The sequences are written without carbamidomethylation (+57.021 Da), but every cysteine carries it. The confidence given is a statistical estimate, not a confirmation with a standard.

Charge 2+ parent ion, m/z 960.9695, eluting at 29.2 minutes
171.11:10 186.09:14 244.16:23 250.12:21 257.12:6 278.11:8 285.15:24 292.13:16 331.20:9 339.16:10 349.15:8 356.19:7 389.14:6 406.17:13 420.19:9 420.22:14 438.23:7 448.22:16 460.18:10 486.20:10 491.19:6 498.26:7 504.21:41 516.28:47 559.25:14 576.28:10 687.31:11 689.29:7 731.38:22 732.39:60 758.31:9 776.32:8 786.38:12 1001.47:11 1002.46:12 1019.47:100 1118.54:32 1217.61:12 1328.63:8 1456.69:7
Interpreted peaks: y2 = 244.16, y3 = 331.20, y5 = 516.28, y9 = 1019.47, y10 = 1118.54, y11 = 1217.61, b2 = 171.11, b3 = 285.15, b4 = 448.22, b5 = 576.28, y5-H2O = 498.26, y9-H2O = 1001.47, y12-NH3 = 1328.63, y13-NH3 = 1456.69, b5-NH3 = 559.25, b6-NH3 = 687.31, b7-NH3 = 786.38, a4 = 420.22, int AN = 186.09, int NY-CO = 250.12, int QQ = 257.12, int NY = 278.11, int YQ = 292.13, int ANY = 349.15, int QQV = 356.19, int NYQ = 406.17, int YQQ = 420.19, int W[Dioxidation]NAS = 491.19, int PSTW[Dioxidation] = 504.21, int PSTW[Dioxidation]NA = 689.29
Best hit: VANYQQVVPSTW[Dioxidation]NASPK, 85%
Modifications: dioxidation on W12 | Calculated mass: 1919.9377 Da | Precursor mass error: -6.9 ppm | Explained intensity: 77% | Backbone bonds with an ion: 10 of 16 | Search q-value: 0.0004 | Organism: Flavobacterium johnsoniae | Precursor neutral mass: 1919.924 Da | Residues the ladder does not order: V1-A2, P9-W12, N13-A14, P16-K17

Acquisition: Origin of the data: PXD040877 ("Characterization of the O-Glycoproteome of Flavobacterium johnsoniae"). Source species: Flavobacterium johnsoniae UW101. Sample conditions: strain: UW101; material: soluble fraction; extract: SDS-PAGE gel bands, trypsin digest. Enzyme: trypsin. Acquisition was done on Orbitrap Fusion Lumos.